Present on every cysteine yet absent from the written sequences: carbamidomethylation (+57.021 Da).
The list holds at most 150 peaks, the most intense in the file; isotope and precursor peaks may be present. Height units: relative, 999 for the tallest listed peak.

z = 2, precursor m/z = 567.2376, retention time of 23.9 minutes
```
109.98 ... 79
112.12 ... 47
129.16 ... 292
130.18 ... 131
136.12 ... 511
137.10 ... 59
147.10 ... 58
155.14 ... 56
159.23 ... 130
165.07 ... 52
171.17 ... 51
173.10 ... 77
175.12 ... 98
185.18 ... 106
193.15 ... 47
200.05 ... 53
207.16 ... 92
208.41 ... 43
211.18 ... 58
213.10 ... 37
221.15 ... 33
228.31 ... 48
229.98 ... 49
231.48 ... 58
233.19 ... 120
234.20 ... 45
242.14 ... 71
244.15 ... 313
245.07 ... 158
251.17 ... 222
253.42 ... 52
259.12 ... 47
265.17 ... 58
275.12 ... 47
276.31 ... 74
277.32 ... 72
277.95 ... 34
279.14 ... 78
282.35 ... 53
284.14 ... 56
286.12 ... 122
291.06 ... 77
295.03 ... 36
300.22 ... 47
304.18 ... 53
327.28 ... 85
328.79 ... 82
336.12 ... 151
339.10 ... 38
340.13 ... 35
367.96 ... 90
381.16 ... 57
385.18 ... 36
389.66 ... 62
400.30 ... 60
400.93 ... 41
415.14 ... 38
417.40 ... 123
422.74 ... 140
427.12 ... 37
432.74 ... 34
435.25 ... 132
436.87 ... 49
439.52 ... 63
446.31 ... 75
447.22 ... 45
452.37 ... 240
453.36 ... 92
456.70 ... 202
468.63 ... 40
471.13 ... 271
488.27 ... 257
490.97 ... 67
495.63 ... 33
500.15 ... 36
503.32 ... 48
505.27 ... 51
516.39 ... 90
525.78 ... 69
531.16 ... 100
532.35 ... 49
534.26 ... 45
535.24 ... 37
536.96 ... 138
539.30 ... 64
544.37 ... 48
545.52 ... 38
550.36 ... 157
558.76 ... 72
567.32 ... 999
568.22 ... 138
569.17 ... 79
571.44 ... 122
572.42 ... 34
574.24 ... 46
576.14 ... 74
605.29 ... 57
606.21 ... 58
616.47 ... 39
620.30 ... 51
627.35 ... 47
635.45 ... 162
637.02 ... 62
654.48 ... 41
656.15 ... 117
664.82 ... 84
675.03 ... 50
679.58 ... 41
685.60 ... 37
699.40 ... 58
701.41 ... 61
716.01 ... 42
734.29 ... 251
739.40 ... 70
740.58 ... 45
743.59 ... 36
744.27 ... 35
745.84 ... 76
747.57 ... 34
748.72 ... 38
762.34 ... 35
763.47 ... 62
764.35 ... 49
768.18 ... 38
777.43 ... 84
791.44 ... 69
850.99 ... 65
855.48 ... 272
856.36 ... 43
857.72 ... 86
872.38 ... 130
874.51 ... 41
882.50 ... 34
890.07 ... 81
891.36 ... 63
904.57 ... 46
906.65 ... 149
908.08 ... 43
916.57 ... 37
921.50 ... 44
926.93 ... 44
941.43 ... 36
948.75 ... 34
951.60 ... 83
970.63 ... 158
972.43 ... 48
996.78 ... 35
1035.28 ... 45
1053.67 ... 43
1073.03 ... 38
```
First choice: YDGYM(ox)AQNR
Match confidence: near certain, 99%
Mods: oxidation on M5 | Chemical formula: C47H68N14O17S | Theoretical neutral mass: 1132.4608 Da | Mass error: -0.1 ppm | Organism: Deinococcus radiodurans | Observed mass: 1132.461 Da
Marked peaks:
175.12	y1
251.17	a2
279.14	b2
336.12	b3
417.40	y3
488.27	y4
635.45	y5
699.40	b6-H2O
855.48	y7
856.36	y7 13C
941.43	b8-H2O
970.63	y8

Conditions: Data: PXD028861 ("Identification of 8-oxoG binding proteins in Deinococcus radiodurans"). The sample under study is from Deinococcus radiodurans R1 = ATCC 13939 = DSM 20539. Recorded for this sample: strain: R1 (ATCC 13939); material: whole-cell lysate; genotype: wild type; treatment: 8-oxoG-modified RNA bait; medium: TGY; time: harvested at OD600 0.8; extract: RNA affinity pull-down eluate. The peptides come from proteins digested with trypsin. Peptides were fragmented with HCD. Expect fragment mass errors of up to 0.5 m/z.